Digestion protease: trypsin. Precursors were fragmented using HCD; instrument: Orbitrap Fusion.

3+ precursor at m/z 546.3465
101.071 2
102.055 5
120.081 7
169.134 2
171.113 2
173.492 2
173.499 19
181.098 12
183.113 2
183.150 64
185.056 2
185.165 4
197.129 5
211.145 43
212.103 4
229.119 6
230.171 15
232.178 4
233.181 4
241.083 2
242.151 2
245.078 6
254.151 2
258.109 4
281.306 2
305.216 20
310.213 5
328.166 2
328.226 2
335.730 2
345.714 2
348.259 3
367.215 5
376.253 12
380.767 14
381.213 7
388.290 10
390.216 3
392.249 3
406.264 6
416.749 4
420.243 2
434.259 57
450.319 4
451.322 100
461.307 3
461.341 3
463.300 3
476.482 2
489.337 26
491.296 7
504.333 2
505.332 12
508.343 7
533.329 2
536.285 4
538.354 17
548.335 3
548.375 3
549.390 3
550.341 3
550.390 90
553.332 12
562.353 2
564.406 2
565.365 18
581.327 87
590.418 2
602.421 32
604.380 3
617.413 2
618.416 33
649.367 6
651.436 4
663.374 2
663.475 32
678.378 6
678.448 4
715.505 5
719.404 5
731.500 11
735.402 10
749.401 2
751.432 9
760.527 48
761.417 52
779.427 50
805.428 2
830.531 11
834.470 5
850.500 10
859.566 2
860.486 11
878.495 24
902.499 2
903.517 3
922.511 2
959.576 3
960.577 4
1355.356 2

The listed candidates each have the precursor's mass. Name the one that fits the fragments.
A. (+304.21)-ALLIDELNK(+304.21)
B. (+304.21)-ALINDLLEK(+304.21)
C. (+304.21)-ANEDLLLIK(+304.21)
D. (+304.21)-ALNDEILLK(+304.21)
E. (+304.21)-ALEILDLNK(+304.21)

A. The counts of b and y ions that match are 10 for A, 4 for B, 3 for C, 4 for D and 6 for E.

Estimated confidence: 90%
Ions assigned: 102.055 = imm. E | 305.216 = whole tag | 348.259 = a1 | 376.253 = b1 | 451.322 = y1 | 461.341 = a2 | 489.337 = b2 | 548.335 = y2-NH3 | 565.365 = y2 | 602.421 = b3 | 678.448 = y3 | 715.505 = b4 | 830.531 = b5 | 922.511 = y5 | 959.576 = b6